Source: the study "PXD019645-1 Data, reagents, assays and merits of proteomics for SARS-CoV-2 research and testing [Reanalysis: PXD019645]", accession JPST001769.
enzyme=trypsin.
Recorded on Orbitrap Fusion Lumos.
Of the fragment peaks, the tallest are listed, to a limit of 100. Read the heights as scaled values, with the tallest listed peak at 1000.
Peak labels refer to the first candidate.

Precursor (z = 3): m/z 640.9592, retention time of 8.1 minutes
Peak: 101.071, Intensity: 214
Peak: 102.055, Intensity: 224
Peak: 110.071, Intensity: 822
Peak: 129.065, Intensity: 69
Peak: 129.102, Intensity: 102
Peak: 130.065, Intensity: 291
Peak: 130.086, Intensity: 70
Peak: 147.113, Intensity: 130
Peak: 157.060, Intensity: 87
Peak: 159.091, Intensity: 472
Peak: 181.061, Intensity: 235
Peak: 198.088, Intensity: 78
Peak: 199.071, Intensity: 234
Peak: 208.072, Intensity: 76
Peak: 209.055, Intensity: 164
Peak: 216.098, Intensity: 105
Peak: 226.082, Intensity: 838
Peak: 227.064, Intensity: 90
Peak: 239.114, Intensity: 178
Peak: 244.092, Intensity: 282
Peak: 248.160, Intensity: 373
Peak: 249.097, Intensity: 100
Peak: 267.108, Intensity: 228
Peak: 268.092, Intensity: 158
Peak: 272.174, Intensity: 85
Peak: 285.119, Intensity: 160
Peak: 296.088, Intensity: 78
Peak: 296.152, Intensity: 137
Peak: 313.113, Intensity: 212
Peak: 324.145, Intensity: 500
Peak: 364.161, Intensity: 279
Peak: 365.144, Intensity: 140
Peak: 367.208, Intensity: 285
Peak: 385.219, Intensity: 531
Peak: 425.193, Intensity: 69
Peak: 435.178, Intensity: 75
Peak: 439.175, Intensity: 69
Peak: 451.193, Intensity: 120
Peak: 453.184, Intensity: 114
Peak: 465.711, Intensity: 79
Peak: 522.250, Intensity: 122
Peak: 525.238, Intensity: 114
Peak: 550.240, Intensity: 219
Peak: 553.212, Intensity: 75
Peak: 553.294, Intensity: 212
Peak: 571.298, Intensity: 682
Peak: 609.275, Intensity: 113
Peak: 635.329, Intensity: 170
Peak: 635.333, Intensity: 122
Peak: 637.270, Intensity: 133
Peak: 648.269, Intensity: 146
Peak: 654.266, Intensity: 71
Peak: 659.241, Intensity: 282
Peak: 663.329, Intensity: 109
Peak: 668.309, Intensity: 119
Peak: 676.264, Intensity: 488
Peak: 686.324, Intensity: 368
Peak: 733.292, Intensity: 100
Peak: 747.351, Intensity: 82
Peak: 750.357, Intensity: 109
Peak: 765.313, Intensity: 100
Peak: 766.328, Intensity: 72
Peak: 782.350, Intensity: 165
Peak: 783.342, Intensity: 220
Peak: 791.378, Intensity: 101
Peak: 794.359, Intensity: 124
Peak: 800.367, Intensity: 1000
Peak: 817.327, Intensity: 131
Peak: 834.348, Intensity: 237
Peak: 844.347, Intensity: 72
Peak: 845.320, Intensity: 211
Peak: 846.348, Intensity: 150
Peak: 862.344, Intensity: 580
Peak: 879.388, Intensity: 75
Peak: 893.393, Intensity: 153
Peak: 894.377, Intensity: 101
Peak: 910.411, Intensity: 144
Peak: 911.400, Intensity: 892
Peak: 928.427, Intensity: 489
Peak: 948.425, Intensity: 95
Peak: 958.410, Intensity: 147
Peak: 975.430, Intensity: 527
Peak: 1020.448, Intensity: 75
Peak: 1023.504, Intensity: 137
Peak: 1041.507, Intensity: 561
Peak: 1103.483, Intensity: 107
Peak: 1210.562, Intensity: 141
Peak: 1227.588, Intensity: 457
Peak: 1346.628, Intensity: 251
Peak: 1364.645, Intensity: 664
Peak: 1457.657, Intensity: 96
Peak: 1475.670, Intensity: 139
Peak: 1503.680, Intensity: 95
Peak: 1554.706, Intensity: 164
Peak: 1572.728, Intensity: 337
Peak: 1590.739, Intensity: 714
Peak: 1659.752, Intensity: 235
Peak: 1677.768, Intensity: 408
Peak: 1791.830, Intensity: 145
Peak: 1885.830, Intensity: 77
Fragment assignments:
101.071 → imm Q
102.055 → a1+
110.071 → imm H
129.102 → y1-H2O+
130.086 → y1-NH3+
147.113 → y1+
159.091 → imm W
216.098 → a2+
226.082 → b2-H2O+
227.064 → b2-NH3+
239.114 → HT internal
244.092 → b2+
248.160 → y2+
249.097 → EH-H2O internal
267.108 → EH internal
296.152 → HW-CO internal
313.113 → b3-H2O+
324.145 → HW internal
364.161 → PEH internal
367.208 → y3-H2O+
385.219 → y3+
425.193 → WHT internal
435.178 → EHW-H2O internal
439.175 → DWH internal
451.193 → SPEH internal
453.184 → EHW internal
550.240 → PEHW internal
553.212 → NDWH internal
571.298 → y4+
609.275 → b10-H2O++
668.309 → y5-H2O+
676.264 → b6-H2O+
686.324 → y5+
747.351 → y11++
782.350 → y6-H2O+
783.342 → y6-NH3+
791.378 → PEHWLQ internal
800.367 → y6+
862.344 → b7-H2O+
910.411 → y7-H2O+
911.400 → y7-NH3+
928.427 → y7+
975.430 → b8-H2O+
1023.504 → y8-H2O+
1041.507 → y8+
1103.483 → b9-H2O+
1210.562 → y9-NH3+
1227.588 → y9+
1346.628 → y10-H2O+
1364.645 → y10+
1475.670 → y11-H2O+
1572.728 → y12-H2O+
1590.739 → y12+
1659.752 → y13-H2O+
1677.768 → y13+
1791.830 → y14+
Sequences that fit: {"ENSPEHWLQNDWHTK": "secure, 99%"}
Chemical formula: C85H117N25O27
Calculated mass: 1919.8551 Da
Precursor mass error: +0.4 ppm
Bonds covered: 14 of 14
Observed mass: 1919.856 Da
Order taken from the database: none